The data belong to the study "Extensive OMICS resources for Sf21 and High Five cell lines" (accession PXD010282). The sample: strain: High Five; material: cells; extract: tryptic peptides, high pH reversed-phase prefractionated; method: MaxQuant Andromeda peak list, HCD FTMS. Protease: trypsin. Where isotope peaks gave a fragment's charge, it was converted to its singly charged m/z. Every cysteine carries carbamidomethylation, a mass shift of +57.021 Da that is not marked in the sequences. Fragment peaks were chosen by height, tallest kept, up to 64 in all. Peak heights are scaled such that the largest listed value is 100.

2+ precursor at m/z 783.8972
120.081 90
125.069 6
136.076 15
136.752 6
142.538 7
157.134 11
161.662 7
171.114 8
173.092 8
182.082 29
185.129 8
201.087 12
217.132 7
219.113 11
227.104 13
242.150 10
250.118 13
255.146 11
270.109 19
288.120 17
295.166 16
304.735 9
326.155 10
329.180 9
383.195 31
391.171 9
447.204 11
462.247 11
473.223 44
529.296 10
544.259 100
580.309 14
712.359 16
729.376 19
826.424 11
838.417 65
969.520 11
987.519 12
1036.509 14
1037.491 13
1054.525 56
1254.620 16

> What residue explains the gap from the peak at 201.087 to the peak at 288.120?
The distance between the peaks is 87.033, which fits the residue mass of serine (S), 87.032.

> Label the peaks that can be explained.
y1+ +Y at 182.082 | y2+ +I at 295.166 | y7+ at 838.417 | b2+ +AE at 201.087 | b3+ +S at 288.120 | b7+ at 729.376 | b8+ +P at 826.424 | b10+ +PM at 1054.525 | b3-H2O+ at 270.109 | b4-H2O+ at 383.195 | b7-NH3+ at 712.359 | b10-H2O+ at 1036.509 | b10-NH3+ at 1037.491 | b12-H2O+ at 1254.620 | a2+ at 173.092 | int AI-CO at 157.134 | int AI at 185.129 | int FA at 219.113 | int PPM at 326.155 | int LNT at 329.180 | int PMFA at 447.204 | int PPMF at 473.223 | int PPMFA at 544.259 | Imm-F at 120.081 | Imm-Y at 136.076

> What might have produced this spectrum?
* AESILNTPPMFAIY (confidence 99%)

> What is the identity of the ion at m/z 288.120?
m/z 288.120 = b3+; the first 3 residues (AES), charge 1+.

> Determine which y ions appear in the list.
y1, y2 and y7.